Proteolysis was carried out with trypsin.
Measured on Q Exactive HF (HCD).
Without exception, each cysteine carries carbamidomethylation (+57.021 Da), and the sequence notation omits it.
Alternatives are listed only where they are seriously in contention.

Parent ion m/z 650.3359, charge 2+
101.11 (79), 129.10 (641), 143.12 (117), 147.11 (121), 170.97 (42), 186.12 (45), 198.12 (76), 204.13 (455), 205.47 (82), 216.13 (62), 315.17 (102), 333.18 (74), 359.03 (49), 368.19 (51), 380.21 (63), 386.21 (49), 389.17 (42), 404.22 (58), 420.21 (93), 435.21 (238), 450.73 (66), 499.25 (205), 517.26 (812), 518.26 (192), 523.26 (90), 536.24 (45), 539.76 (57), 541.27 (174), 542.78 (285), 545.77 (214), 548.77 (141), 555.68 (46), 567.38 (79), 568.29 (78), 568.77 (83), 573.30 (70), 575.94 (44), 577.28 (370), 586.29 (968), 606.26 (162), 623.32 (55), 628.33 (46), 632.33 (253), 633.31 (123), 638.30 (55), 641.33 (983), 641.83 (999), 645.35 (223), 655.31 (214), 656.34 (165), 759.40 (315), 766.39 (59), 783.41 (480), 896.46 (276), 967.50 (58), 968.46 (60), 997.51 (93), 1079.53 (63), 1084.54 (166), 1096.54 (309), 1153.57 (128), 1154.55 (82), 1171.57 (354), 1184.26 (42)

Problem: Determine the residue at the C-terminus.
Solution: Lysine, symbol K.

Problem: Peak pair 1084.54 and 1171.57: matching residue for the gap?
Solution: The distance between the peaks is 87.03, which fits the residue mass of serine (S), 87.03.

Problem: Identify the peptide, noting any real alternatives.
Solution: KSSTHNKPSEGK [near certain, 99%]

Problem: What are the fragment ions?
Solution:
101.11 → a1
129.10 → y1-H2O
147.11 → y1
186.12 → y2-H2O
198.12 → b2-H2O
204.13 → y2
216.13 → b2
315.17 → y3-H2O
333.18 → y3
380.21 → y7 2+
386.21 → b4-H2O
404.22 → b4
420.21 → y4
499.25 → y9 2+
517.26 → y5
523.26 → b5-H2O
539.76 → b10-H2O 2+
541.27 → b5
542.78 → y10 2+
548.77 → b10 2+
568.29 → b11-H2O 2+
568.77 → b11-NH3 2+
577.28 → b11 2+
586.29 → y11 2+
628.33 → y6-NH3
638.30 → b6-NH3
641.33 → parent-H2O 2+
641.83 → parent-NH3 2+
645.35 → y6
655.31 → b6
759.40 → y7
766.39 → b7-NH3
783.41 → b7
896.46 → y8
967.50 → b9
997.51 → y9
1079.53 → b10-NH3
1084.54 → y10
1096.54 → b10
1153.57 → b11
1154.55 → y11-NH3
1171.57 → y11

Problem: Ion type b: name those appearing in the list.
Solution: b2, b4, b5, b6, b7, b9, b10 and b11.

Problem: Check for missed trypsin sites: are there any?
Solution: 1, located after K1.